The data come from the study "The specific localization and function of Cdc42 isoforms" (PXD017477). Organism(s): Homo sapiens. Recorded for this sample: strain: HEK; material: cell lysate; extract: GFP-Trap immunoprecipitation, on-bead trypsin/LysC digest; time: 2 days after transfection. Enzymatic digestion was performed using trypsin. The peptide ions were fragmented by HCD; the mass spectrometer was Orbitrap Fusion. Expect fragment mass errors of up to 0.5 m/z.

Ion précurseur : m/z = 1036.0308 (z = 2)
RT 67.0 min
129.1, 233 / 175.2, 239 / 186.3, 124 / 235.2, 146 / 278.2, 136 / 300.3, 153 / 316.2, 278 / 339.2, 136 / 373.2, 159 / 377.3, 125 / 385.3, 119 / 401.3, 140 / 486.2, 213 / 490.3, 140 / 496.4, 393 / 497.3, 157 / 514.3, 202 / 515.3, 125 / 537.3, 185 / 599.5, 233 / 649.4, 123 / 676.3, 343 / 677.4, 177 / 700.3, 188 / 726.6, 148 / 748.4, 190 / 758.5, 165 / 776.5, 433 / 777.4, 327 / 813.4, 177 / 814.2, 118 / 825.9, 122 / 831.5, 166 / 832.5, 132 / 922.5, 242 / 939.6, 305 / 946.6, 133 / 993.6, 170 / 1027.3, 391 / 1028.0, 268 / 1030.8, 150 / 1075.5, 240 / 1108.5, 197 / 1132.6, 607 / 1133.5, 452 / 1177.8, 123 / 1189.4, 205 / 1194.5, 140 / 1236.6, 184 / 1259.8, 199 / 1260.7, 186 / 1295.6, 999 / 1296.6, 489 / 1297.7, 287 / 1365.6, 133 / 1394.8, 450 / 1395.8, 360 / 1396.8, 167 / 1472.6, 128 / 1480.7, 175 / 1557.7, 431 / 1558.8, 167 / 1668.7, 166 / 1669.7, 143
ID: KGNTLYVYGEDMTPTLLR
How sure: confident
Could also be: none found
Explained intensity: 62%
Backbone bonds with an ion: 12 of 17
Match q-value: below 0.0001
Peak annotations: y11 = 1295.6, y10 = 1132.6, y11 isotope = 1296.6, y10 isotope = 1133.5, y12 = 1394.8, b7 = 776.5, y13 = 1557.7, b5-H2O = 496.4, precursor-H2O 2+ = 1027.3, y12 isotope = 1395.8, b8 = 939.6, b8-NH3 = 922.5, y9 = 1075.5, y1 = 175.2, y5 = 599.5, a5 = 486.2, b5 = 514.3, b10-NH3 = 1108.5, a7 = 748.4, y6 = 700.3, y7-H2O = 813.4, b6 = 677.4, y13 isotope = 1558.8, y7 = 831.5, b7-H2O = 758.5, a4 = 373.2, b3 = 300.3, b4 or y3 = 401.3, y8 = 946.6, b13 = 1472.6, b2 = 186.3, a6 = 649.4, y7-H2O isotope = 814.2